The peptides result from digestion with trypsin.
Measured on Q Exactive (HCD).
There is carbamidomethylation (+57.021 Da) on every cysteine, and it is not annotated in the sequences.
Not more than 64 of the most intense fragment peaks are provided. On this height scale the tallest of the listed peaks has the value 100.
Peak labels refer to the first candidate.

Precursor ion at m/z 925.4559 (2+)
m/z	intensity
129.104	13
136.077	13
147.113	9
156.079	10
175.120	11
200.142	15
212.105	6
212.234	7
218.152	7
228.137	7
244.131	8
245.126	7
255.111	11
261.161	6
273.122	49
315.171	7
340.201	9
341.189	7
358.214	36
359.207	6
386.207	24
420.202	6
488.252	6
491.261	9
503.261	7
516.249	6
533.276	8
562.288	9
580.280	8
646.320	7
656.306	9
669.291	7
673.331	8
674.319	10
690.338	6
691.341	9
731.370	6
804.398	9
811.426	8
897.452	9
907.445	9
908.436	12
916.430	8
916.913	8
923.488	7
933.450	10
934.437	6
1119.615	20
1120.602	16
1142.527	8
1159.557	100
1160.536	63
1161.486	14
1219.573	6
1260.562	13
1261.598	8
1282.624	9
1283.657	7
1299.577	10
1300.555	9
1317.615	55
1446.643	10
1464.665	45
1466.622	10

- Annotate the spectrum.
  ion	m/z
y1 +K	147.11
y2 +A	218.15
y4 +SW	491.26
y5 +A	562.29
y7 +NQ	804.40
y8 +E	933.45
y10 +PE	1159.56
y10^2+	580.28
y11 +T	1260.56
y12 +G	1317.62
y13 +F	1464.67
b3 +ASN	273.12
b4 +I	386.21
b5 +F	533.28
b7 +GT	691.34
b11	1160.54
b14 +QAS	1446.64
y1-H2O	129.10
y2-H2O	200.14
y12-H2O	1299.58
y12-NH3	1300.56
b3-H2O	255.11
b5-NH3	516.25
b7-H2O	673.33
b7-NH3	674.32
b11-H2O	1142.53
a3	245.13
a4	358.21
precursor-H2O^2+	916.43
precursor-NH3^2+	916.91
internal-NI	228.14
internal-IF	261.16
internal-SNI	315.17
internal-PEENQA	669.29

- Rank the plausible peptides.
  ASNIFGTPEENQASWAK
Certainty: firm

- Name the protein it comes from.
  Jupiter microtubule associated homolog 1 (JPT1, Q9UK76), residues 48 to 64.

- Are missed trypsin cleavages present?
  Zero missed sites.

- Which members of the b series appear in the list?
  b3, b4, b5, b7, b11 and b14.

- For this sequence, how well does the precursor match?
  Using the theoretical m/z of 925.4394, one obtains an error of +17.8 ppm.